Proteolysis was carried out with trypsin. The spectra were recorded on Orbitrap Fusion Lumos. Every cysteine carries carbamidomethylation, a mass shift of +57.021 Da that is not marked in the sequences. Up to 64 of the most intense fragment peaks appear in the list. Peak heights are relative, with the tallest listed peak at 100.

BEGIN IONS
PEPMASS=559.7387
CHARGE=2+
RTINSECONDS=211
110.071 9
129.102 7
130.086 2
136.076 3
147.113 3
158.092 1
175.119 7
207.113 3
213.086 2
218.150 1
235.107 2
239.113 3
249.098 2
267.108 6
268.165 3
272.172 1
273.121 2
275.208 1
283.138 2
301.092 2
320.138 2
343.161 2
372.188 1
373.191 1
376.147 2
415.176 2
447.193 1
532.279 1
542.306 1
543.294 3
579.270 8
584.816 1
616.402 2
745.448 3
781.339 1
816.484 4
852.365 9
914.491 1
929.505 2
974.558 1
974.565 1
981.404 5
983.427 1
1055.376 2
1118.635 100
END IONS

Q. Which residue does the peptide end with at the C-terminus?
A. The residue is arginine (R).

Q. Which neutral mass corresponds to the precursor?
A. That works out to 1117.463 Da: (m/z − 1.00728) × 2.

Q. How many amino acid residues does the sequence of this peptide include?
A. Residues: 9.

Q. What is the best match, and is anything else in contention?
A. HEASDFPCR [99%]

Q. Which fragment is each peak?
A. 110.071 = imm. H, 158.092 = y1-NH3, 175.119 = y1, 239.113 = a2, 249.098 = b2-H2O, 267.108 = b2, 320.138 = b3-H2O, 415.176 = y3-NH3, 579.270 = y4, 852.365 = y7, 981.404 = y8

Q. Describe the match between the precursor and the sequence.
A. Referenced to the computed m/z of 559.7378, the error is +1.6 ppm.